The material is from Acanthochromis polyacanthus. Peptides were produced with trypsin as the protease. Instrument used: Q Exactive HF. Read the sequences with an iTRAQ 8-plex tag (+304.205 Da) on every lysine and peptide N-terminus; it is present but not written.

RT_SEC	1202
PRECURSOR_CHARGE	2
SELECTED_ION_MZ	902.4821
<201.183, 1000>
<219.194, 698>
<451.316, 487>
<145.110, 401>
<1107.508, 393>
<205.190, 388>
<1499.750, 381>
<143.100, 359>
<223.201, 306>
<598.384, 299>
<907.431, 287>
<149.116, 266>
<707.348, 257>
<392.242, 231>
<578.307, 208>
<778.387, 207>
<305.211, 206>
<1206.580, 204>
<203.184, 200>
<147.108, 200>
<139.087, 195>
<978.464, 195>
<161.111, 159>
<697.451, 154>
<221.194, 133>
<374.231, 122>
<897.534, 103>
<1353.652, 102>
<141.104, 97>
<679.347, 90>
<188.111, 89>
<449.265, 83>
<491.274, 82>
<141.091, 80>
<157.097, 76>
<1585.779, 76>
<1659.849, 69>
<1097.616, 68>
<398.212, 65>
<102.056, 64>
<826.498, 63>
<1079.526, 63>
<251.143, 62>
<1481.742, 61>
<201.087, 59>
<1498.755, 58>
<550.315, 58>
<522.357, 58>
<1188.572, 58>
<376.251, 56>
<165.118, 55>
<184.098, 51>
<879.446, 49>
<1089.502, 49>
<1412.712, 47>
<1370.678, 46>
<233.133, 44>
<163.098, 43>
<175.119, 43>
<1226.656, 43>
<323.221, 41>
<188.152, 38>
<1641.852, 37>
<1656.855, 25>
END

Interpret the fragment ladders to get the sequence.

Precursor at m/z 902.4821 and 2+, hence neutral mass 1802.950 Da.

With water plus a proton (19.018) as the starting point, the y ladder from the C-terminus reads:
y1 451.316: +432.298 = K(+304.21)
y2 598.384: +147.068 = F
y3 697.451: +99.067 = V
y4 826.498: +129.047 = E
y5 897.534: +71.036 = A
y7 1097.616: +200.082 = a gap consistent with A + E
y8 1226.656: +129.040 = E
y10 1412.712: +186.056 = a gap consistent with A + D, or E + G
Spacing between the final y ion and MH+: 391.24 = S with the terminal +304.21

b series from the N-terminal end, starting value H+ (1.007):
b1 392.242: +391.235 = S with the terminal +304.21
b2 449.265: +57.023 = G
b3 578.307: +129.042 = E
b4 707.348: +129.041 = E
b5 778.387: +71.039 = A
b6 907.431: +129.044 = E
b7 978.464: +71.033 = A
b8 1107.508: +129.044 = E
b9 1206.580: +99.072 = V
b10 1353.652: +147.072 = F
Last b ion to MH+ minus water: 432.29 = K(+304.21)

The spectrum is assigned to SGEEAEAEVFK, calculated mass 1802.951 Da.

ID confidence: firm
Marked peaks: imm. E 102.056, intact tag 305.211, b1+ 392.242, b2+ 449.265, y1+ 451.316, a3+ 550.315, b3+ 578.307, y2+ 598.384, y3+ 697.451, b4+ 707.348, b5+ 778.387, y4+ 826.498, y5+ 897.534, b6+ 907.431, b7+ 978.464, b8-H2O+ 1089.502, y7+ 1097.616, b8+ 1107.508, b9-H2O+ 1188.572, b9+ 1206.580, y8+ 1226.656, b10+ 1353.652, y10+ 1412.712